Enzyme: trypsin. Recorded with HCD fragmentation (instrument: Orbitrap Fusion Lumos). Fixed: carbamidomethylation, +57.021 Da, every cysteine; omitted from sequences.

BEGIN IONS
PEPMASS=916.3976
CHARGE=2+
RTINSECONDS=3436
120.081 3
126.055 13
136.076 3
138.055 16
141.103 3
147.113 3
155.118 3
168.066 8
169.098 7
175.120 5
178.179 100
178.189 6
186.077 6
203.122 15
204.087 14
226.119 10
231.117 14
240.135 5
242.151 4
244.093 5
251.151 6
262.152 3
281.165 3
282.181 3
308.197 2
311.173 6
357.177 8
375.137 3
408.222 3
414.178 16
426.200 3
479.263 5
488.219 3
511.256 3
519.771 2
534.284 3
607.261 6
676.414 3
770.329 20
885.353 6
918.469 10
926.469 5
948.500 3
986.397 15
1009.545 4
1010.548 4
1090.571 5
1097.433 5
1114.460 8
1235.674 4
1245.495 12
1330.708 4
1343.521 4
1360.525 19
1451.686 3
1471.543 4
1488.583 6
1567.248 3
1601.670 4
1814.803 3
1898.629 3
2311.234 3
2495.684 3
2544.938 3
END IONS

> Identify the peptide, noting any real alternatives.
VMLQDMQTDYSCNAR 99%

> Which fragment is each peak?
770.329 is y6, 1360.525 is y11, 203.122 is a2, 986.397 is y8, 231.117 is b2, 1245.495 is y10, 357.177 is internal LQD, 1114.460 is y9, 885.353 is y7, 1488.583 is y12, 607.261 is y5, 175.120 is y1, 1097.433 is y9-NH3, 1471.543 is y12-NH3, 1601.670 is y13, 488.219 is internal MLQD, 136.076 is Y immonium

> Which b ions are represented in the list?
b2.